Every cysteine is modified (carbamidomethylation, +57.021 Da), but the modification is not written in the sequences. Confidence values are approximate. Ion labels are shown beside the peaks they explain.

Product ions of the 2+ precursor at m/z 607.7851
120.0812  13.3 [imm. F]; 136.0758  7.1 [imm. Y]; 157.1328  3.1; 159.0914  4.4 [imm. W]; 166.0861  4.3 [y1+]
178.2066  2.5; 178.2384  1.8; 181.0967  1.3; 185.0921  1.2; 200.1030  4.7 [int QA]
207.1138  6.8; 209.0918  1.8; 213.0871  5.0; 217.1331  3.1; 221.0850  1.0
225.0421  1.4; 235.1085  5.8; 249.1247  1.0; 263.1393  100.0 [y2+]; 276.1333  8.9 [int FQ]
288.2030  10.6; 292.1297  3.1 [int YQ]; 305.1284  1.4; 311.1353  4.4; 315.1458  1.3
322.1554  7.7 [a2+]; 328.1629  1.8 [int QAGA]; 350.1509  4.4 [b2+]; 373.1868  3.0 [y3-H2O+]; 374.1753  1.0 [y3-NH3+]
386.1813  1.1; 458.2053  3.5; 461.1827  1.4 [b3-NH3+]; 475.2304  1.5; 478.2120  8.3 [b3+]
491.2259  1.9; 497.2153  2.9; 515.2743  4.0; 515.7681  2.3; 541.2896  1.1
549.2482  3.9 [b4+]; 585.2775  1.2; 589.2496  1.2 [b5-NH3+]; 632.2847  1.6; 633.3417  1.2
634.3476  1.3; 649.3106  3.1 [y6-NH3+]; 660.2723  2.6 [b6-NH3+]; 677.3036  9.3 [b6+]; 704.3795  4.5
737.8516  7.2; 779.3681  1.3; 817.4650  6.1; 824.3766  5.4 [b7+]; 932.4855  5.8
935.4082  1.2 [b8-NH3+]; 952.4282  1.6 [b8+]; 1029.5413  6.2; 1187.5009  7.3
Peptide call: WYQAGAFQPF
Reliability: 99%
Could also be: none in contention
Chemical formula: C61H75N13O14
Intensity explained: 64%
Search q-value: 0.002
Residues the ladder does not order: W1-Y2, G5-A6

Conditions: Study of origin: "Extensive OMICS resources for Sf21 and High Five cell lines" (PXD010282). Species in the dataset: Spodoptera frugiperda and Trichoplusia ni. Sample conditions: strain: High Five; material: cells; extract: tryptic peptides, high pH reversed-phase prefractionated; method: MaxQuant Andromeda peak list, HCD FTMS. For digestion, trypsin was used. Peaks come from MaxQuant's processed lists, in which most multiply charged fragments are given as 1+.